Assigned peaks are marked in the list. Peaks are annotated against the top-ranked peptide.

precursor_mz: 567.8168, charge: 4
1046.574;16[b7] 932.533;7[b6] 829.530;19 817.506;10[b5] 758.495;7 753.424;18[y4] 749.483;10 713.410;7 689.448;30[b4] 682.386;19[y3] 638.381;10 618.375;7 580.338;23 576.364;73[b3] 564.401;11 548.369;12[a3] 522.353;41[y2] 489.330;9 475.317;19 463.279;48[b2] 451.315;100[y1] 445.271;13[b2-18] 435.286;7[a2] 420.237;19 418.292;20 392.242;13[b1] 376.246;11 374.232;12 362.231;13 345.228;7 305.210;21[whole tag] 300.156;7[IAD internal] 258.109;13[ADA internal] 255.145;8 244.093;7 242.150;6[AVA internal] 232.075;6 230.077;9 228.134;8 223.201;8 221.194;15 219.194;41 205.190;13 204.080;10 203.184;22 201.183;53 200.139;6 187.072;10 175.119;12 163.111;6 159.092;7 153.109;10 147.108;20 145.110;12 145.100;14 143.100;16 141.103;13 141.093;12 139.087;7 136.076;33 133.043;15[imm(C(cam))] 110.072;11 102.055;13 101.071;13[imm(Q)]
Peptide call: (itraq8)-SALLQDNIADAVAC(cam)AK(itraq8)
Confidence in the match: confident
Modifications: an iTRAQ 8-plex tag on the N-terminus, carbamidomethylation on C14 and an iTRAQ 8-plex tag on K16
Intensity explained: 44%
Bonds covered: 11 of 15
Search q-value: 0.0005
Taxon: Homo sapiens
Order not shown by the fragments: I8-V12

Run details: The material is from Homo sapiens. Conditions of this sample: material: uterosacral ligament connective tissue. Proteins were subjected to digestion with trypsin. MS/MS acquired on Q Exactive.